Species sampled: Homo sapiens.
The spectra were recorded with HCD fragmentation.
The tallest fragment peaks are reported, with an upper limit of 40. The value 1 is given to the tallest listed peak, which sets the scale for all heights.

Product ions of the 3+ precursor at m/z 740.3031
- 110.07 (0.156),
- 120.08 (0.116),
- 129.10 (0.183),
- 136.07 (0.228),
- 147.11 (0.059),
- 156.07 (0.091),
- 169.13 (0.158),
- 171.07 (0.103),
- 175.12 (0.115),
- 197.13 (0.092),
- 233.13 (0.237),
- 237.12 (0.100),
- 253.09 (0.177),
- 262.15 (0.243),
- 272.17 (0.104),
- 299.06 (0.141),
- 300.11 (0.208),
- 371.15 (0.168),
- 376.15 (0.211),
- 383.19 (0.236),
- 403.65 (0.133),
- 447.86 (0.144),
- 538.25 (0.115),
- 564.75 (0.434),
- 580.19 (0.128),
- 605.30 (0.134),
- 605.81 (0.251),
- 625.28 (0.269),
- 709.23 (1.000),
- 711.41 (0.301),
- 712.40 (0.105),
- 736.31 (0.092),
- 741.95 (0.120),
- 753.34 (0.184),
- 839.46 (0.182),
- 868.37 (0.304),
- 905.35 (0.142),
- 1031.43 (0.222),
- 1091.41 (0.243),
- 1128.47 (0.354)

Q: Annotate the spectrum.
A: 175.12: y1 +R | 262.15: y2 +S | 538.25: y4 +FE | 625.28: y5 +S | 753.34: y6 +Q | 868.37: y7 +D | 1031.43: y8 +Y | 1128.47: y9 +P | 564.75: y9(2+) | 253.09: b2 +HD | 580.19: b5 +PDD | 709.23: b6 +E | 403.65: b7(2+) +P | 905.35: b8 +V | 1091.41: b10 +AD | 736.31: y6-NH3 | 169.13: int PV-CO | 197.13: int PV | 376.15: int DPY | 383.19: int PVAD | 110.07: H immonium | 120.08: F immonium | 136.07: Y immonium

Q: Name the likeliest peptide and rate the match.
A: HDPDDEPVADPYDQSFESR (secure, 99%)

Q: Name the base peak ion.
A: That peak, m/z 709.23, is b6: the first 6 residues (HDPDDE), charge 1+.

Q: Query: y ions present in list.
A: y1, y2, y4, y5, y6, y7, y8 and y9.

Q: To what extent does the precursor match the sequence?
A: The theoretical m/z is 740.3102, which gives an error of -9.6 ppm.

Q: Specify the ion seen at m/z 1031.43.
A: The signal at m/z 1031.43 is annotated y8: the last 8 residues (YDQSFESR), charge 1+.